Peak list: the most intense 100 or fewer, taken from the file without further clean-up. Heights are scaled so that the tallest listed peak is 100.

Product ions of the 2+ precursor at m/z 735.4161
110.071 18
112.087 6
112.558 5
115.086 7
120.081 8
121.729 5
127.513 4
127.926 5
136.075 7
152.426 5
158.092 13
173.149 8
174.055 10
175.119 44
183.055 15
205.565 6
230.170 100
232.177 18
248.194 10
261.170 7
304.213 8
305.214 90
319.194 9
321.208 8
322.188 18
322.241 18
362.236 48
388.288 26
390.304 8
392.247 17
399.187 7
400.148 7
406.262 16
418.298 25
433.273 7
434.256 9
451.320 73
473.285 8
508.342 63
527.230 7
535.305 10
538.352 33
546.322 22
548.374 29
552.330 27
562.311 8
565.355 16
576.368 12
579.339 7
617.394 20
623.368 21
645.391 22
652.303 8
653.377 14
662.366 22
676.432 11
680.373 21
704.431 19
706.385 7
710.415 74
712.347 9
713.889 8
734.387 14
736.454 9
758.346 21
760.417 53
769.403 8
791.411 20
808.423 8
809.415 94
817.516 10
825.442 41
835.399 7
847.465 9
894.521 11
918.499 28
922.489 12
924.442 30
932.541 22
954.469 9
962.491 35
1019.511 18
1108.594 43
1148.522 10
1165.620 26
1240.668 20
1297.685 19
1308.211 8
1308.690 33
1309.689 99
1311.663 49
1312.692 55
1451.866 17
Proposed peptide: (+304.21)-GPSVDW(+15.99)GK(+304.21)
Confidence: fairly confident
Mods: a TMTpro tag on the N-terminus, oxidation on W6 and a TMTpro tag on K8; Elemental formula: C54[13C]14H106N12[15N]4O19; Intensity explained: 30%; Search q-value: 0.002; Source protein: UTP--glucose-1-phosphate uridylyltransferase (Ugp2, Q91ZJ5); Residues: 70-77; Measured neutral mass: 1468.818 Da; Stretches of unproven order: P2-S3
Fragment annotation: tag ion 305.214, b1 362.236, int(PSVD) 399.187, y1 451.320, y2 508.342, b3 546.322, a4 617.394, b4 645.391, y3 710.415, b5 760.417, y4-NH3 808.423, y4 825.442, b6 962.491, b7 1019.511, y7 1108.594

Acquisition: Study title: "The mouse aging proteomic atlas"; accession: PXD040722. Species: Mus musculus. Recorded for this sample: strain: C57BL/6J; genotype: wild type; mixed in run: ages 6, 15, 24 and 30 months. The peptides come from proteins digested with trypsin. Spectra from Orbitrap Fusion Lumos.